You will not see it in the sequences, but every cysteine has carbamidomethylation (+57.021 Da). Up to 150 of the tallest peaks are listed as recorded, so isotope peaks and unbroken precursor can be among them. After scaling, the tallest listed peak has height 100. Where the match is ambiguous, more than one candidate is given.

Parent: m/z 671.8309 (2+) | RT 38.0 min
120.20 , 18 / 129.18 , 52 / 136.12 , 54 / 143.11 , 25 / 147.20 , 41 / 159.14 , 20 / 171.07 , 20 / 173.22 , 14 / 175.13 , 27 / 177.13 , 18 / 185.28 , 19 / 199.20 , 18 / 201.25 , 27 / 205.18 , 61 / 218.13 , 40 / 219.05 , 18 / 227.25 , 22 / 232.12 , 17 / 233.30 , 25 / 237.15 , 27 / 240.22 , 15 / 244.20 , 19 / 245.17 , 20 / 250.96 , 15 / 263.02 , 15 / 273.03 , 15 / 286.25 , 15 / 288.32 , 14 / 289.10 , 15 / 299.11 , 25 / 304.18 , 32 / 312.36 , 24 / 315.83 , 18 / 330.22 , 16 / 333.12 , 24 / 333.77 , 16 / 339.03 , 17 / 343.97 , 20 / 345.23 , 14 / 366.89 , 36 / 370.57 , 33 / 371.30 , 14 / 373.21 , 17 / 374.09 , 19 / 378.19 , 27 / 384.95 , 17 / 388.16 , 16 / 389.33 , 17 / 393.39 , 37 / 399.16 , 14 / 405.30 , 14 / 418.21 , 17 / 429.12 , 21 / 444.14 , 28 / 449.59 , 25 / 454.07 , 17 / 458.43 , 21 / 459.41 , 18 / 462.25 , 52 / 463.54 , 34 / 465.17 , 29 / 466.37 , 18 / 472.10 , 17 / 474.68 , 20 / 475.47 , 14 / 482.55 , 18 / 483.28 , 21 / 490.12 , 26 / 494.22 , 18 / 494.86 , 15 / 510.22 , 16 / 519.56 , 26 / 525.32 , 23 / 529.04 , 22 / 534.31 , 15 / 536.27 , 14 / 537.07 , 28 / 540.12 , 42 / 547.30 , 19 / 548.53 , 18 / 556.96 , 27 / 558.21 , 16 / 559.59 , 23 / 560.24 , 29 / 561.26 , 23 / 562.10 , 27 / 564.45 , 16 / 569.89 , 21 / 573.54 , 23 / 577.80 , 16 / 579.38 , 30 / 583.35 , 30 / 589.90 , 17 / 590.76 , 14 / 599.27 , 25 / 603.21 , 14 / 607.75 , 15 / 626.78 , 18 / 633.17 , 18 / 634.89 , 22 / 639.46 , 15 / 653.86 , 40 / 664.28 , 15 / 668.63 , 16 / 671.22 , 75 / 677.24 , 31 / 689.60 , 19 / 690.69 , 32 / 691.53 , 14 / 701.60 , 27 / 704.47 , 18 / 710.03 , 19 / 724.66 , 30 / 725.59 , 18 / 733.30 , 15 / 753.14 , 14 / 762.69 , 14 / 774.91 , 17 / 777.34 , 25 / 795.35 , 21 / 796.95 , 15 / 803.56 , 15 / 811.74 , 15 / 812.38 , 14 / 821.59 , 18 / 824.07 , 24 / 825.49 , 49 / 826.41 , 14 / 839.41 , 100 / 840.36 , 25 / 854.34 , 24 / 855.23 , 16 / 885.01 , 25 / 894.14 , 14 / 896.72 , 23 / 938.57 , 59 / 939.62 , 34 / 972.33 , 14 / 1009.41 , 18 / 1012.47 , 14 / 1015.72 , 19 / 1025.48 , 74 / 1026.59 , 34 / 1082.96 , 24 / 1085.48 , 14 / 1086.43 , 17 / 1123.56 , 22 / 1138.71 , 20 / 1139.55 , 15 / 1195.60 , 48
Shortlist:
- FGLSVDYVEDAK: 99%
Modified residues: none
Formula: C61H91N13O21
Monoisotopic mass: 1341.6452 Da
Precursor mass error: +1.5 ppm
Matched intensity: 21%
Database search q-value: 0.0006
Fragment ions: 839.41 is y7, 1025.48 is y9, 205.18 is b2, 938.57 is y8, 136.12 is immonium Y, 462.25 is y4, 129.18 is y1-H2O, 1195.60 is y11, 147.20 is y1, 218.13 is y2, 1026.59 is y9 iso1, 939.62 is y8 iso1, 840.36 is y7 iso1, 333.12 is y3, 177.13 is a2, 405.30 is b4

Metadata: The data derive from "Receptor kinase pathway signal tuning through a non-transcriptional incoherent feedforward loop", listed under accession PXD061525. The material is from Arabidopsis thaliana. Recorded for this sample: treatment: CLE45 peptide; material: seedlings; dose: 20 nM; time: 2 h treatment; extract: anti-GFP immunoprecipitate, MAKR5 gel band 60-100 kDa. Enzyme used for proteolysis: trypsin. Spectra were acquired on Orbitrap Fusion. The fragment scans are low resolution (about ±0.5 m/z).